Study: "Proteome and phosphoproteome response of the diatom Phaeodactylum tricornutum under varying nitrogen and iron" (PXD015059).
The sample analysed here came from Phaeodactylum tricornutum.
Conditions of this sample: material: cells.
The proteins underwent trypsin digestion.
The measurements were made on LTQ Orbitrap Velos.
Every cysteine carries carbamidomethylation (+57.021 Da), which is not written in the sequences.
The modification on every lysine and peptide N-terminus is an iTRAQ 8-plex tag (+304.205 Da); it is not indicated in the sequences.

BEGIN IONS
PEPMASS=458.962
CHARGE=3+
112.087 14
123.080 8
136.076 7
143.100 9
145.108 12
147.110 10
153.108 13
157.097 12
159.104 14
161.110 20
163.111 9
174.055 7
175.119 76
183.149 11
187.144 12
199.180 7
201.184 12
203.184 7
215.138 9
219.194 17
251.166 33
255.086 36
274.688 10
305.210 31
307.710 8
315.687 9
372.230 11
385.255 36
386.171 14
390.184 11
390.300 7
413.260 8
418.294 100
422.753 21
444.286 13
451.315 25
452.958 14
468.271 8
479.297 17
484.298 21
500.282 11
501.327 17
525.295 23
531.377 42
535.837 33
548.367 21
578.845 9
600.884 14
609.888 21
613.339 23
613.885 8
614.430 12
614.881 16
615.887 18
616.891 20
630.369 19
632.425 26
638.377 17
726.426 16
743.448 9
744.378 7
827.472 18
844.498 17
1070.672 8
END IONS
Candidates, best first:
* LITLEAVRR, secure
Mods: only the fixed ones | Formula: C54[13C]7H111N18[15N]O16 | Intensity explained: 51% | Backbone bonds with an ion: 6 of 8 | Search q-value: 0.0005 | Neutral mass: 1373.864 Da
Fragment assignments:
175.119 y1
501.327 y4
251.166 y4++
630.369 y5
315.687 y5++
743.448 y6
372.230 y6++
844.498 y7
422.753 y7++
479.297 y8++
418.294 b1
531.377 b2
632.425 b3
600.884 b8++
413.260 y3-NH3
484.298 y4-NH3
613.339 y5-NH3
726.426 y6-NH3
827.472 y7-NH3
390.300 a1
452.958 p-H2O+++
187.144 internal-IT-CO
215.138 internal-IT
112.087 imm R-NH3
305.210 tag ion